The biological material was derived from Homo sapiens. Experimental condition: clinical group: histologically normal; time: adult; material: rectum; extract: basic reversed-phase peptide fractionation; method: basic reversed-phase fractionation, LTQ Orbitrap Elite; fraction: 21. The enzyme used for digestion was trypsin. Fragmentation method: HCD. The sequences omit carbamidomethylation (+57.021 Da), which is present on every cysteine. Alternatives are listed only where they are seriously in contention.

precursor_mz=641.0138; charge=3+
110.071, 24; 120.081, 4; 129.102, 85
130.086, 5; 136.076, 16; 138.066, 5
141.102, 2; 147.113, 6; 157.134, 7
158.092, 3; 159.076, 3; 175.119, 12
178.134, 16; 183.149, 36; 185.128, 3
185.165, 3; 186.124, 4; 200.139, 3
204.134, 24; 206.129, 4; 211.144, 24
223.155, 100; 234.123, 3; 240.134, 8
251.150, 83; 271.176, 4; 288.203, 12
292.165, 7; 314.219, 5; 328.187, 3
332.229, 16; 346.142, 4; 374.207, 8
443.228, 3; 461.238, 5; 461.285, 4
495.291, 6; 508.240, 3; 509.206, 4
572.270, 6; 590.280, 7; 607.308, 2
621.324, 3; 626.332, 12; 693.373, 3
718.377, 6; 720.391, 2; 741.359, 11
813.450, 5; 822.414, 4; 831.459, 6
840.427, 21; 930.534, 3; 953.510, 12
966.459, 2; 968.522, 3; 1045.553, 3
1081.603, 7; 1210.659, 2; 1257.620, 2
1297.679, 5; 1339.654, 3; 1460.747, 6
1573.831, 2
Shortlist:
1) HLPIYSEKIVDMYKGK | 0.99
Mods: none
Theoretical neutral mass: 1920.0179 Da
Share of listed intensity explained: 81%
Protein's organism: Homo sapiens
Order not shown by the fragments: H1-L2
Explained peaks: a(2) 223.155 | y(1)-H2O 129.102 | b(2) 251.150 | LP-CO internal 183.149 | LP internal 211.144 | imm(H) 110.071 | y(2) 204.134 | b(7) 840.427 | y(3) 332.229 | imm(Y) 136.076 | y(8) 953.510 | y(5) 626.332 | y(6) 741.359 | PIY internal 374.207 | YK internal 292.165 | PIYSE internal 590.280 | b(9) 1081.603 | y(12) 1460.747 | PIYSEK internal 718.377 | y(4) 495.291 | y(1) 147.113 | PIYS internal 461.238 | y(1)-NH3 130.086 | y(11) 1297.679 | y(3)-H2O 314.219 | VDM internal 346.142 | b(7)-H2O 822.414 | y(2)-H2O 186.124 | b(4) 461.285 | VDMY internal 509.206 | YSEK internal 508.240 | b(8) 968.522 | b(6)-H2O 693.373 | IVD internal 328.187 | y(10) 1210.659 | y(13) 1573.831